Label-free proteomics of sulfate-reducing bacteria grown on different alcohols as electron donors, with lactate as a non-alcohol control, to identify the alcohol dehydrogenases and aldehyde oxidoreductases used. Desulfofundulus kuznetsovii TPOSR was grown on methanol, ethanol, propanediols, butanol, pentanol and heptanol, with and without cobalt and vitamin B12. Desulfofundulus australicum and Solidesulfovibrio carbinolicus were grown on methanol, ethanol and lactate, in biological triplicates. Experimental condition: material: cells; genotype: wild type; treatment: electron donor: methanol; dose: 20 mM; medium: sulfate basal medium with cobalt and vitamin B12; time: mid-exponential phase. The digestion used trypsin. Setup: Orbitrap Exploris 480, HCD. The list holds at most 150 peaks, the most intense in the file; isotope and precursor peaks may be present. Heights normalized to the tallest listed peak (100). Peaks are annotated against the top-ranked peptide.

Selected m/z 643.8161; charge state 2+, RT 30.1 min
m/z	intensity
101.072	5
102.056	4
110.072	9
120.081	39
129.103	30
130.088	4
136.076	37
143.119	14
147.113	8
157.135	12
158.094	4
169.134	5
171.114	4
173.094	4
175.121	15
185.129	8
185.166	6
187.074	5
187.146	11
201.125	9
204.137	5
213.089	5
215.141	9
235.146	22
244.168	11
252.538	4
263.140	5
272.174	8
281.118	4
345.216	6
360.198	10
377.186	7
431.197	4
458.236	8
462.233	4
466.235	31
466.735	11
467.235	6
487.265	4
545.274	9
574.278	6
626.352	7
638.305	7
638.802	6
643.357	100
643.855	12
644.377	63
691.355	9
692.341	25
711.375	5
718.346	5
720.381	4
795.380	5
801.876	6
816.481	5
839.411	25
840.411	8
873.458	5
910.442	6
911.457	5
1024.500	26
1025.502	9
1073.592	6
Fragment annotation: immonium F = 120.081 | immonium Y = 136.076 | y1-NH3 = 158.094 | y1 = 175.121 | int(AD) = 187.074 | a2 = 235.146 | b2 = 263.140 | b3 = 377.186 | b4-NH3 = 431.197 | y4 = 458.236 | y5 = 545.274 | y6 = 692.341 | y7 = 839.411 | y7 iso1 = 840.411 | y8 = 910.442 | y9 = 1024.500 | y9 iso1 = 1025.502
Candidates:
- YVNAFFSPADR, probability 99%
PTMs: none
Calculated mass: 1285.6091 Da
Mass error: +6.6 ppm
Cleavages seen: 7 of 10
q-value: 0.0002
Residues whose order the peaks leave open: Y1-V2, P8-D10